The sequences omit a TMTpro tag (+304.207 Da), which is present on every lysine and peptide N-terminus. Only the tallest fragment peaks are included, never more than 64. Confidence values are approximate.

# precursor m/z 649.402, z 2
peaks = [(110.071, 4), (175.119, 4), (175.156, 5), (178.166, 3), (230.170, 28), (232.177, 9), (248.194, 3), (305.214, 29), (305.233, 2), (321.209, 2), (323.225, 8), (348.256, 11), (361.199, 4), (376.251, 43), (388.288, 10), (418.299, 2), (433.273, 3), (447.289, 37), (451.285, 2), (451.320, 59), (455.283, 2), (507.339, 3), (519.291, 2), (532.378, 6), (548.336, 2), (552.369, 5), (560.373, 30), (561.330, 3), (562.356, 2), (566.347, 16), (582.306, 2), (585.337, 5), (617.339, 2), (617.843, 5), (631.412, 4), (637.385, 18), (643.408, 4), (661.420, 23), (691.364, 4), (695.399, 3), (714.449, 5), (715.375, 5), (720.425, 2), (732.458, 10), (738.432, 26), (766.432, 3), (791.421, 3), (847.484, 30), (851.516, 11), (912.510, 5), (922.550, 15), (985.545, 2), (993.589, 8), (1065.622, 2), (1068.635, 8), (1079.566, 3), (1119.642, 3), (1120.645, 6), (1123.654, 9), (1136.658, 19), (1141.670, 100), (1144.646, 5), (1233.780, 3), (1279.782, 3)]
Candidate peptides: {"AALTADK": "secure"}
Modified residues: only the fixed ones; Chemical formula: C45[13C]14H102N10[15N]4O17; Monoisotopic mass: 1296.7898 Da; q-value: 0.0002; Species: Mus musculus
Matched peaks: intact tag (305.214); a1 (348.256); b1 (376.251); b2 (447.289); y1 (451.320); a3 (532.378); y2-18 (548.336); b3 (560.373); y2 (566.347); y3 (637.385); b4-18 (643.408); b4 (661.420); b5-18 (714.449); y4-18 (720.425); b5 (732.458); y4 (738.432); b6 (847.484); y5 (851.516); y6 (922.550)

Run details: Sample source (organism): Mus musculus. The sample: strain: C57BL/6J; genotype: wild type; mixed in run: ages 6, 15, 24 and 30 months. The digest was prepared with trypsin. Tandem mass spectra were obtained on Orbitrap Fusion Lumos.